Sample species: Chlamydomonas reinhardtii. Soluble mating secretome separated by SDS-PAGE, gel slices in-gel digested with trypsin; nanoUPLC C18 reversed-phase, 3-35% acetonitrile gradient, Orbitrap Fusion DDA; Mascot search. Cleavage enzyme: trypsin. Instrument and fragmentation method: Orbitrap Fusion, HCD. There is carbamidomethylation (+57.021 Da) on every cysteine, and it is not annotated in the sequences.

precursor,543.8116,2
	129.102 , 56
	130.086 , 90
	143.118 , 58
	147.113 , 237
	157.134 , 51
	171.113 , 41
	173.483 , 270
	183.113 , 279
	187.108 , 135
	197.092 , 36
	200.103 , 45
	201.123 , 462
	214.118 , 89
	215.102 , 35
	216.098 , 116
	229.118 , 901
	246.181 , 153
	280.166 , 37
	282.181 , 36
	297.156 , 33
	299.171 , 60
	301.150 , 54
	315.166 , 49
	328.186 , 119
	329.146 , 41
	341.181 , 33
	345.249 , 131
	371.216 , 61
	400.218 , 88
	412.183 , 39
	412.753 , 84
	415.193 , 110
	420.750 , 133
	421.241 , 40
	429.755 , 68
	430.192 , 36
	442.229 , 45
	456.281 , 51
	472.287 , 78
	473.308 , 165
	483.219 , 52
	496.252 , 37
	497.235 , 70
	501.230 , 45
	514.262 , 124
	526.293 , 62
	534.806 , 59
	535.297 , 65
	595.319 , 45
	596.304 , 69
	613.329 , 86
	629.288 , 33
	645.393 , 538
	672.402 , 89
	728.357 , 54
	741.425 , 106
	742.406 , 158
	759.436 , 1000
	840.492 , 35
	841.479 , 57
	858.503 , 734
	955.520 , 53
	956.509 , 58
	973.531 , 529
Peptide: LDVNTAQVVK - 99%
Modified residues: none | Theoretical neutral mass: 1085.6081 Da | Error: +0.5 ppm | Share of listed intensity explained: 80% | Bonds covered: 8 of 9 | Measured neutral mass: 1085.609 Da | Residues the ladder does not order: T5-A6
Explained peaks: {"147.11": "y1", "246.18": "y2", "345.25": "y3", "473.31": "y4", "645.39": "y6", "759.44": "y7", "858.50": "y8", "429.76": "y8++", "973.53": "y9", "229.12": "b2", "328.19": "b3", "442.23": "b4", "129.10": "y1-H2O", "130.09": "y1-NH3", "456.28": "y4-NH3", "741.43": "y7-H2O", "742.41": "y7-NH3", "371.22": "y7-H2O++", "840.49": "y8-H2O", "841.48": "y8-NH3", "420.75": "y8-H2O++", "421.24": "y8-NH3++", "955.52": "y9-H2O", "956.51": "y9-NH3", "596.30": "b6-H2O", "201.12": "a2", "534.81": "precursor-H2O++", "535.30": "precursor-NH3++", "187.11": "internal-DV-CO", "200.10": "internal-AQ", "214.12": "internal-VN", "215.10": "internal-DV", "216.10": "internal-NT", "297.16": "internal-VNT-H2O", "299.17": "internal-AQV", "301.15": "internal-TAQ", "315.17": "internal-VNT", "329.15": "internal-DVN", "400.22": "internal-TAQV", "415.19": "internal-NTAQ", "430.19": "internal-DVNT"}